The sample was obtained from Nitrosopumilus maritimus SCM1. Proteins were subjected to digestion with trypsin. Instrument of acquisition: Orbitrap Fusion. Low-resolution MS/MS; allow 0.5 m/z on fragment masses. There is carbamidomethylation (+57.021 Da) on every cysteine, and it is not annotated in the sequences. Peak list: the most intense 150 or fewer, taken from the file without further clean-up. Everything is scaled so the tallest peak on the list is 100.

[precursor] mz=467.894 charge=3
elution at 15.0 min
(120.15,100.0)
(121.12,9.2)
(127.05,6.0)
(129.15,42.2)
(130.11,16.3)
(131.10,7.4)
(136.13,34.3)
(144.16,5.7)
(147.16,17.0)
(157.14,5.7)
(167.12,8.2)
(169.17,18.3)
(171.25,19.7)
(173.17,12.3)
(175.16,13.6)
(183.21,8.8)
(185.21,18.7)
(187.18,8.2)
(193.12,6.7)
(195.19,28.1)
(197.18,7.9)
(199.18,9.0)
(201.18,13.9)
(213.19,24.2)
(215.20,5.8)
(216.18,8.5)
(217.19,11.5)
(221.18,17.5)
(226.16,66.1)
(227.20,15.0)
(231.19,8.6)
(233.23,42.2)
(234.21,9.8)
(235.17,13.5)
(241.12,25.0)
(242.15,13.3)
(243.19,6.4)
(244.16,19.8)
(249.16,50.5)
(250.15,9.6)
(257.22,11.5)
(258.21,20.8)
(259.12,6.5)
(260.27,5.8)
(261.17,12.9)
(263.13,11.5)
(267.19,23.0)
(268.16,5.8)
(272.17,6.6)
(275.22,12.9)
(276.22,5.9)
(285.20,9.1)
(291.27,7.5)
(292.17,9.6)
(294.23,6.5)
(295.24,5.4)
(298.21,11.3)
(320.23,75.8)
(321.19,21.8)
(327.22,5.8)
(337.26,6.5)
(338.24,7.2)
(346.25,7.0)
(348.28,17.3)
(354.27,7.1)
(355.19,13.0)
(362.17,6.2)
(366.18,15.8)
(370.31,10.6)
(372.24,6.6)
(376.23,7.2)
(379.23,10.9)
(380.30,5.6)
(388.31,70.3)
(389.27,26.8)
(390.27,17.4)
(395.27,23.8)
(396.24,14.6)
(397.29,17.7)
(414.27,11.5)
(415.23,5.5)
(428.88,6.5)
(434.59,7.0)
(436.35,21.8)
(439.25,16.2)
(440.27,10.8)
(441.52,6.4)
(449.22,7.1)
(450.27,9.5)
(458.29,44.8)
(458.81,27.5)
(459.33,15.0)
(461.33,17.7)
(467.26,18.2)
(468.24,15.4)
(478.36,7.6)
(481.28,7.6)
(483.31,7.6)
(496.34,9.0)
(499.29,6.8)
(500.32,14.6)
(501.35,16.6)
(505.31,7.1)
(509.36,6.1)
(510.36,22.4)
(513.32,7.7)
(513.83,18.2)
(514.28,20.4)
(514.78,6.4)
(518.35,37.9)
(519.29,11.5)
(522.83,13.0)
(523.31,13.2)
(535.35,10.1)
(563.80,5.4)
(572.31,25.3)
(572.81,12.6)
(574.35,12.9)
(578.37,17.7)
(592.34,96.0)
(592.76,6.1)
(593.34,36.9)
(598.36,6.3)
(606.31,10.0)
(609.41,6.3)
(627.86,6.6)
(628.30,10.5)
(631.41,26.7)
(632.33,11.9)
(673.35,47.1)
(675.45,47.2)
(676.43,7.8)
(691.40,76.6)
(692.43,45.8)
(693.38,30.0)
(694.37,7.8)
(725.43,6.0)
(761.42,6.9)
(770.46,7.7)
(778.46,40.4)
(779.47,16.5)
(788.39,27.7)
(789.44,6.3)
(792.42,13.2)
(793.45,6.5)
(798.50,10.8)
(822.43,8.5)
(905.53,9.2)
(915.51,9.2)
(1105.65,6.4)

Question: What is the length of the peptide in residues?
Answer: A total of 11 residues.

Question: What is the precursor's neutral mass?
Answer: A neutral mass of 1400.660 Da follows from (m/z − 1.00728) × 3.

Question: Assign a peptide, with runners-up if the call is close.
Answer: EEVEHFIENQK
Confidence: 0.99

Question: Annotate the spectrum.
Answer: 147.16 = y1, 275.22 = y2, 518.35 = y4, 631.41 = y5, 778.46 = y6, 915.51 = y7, 458.29 = y7^2+, 522.83 = y8^2+, 572.31 = y9^2+, 129.15 = y1-18, 257.22 = y2-18, 372.24 = y3-17, 500.32 = y4-18, 241.12 = b2-18, 231.19 = a2, 120.15 = imm. F, 519.29 = y4 isotope, 632.33 = y5 isotope, 779.47 = y6 isotope

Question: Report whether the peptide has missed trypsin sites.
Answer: None.

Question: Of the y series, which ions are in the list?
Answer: y1, y2, y4, y5, y6, y7, y8 and y9.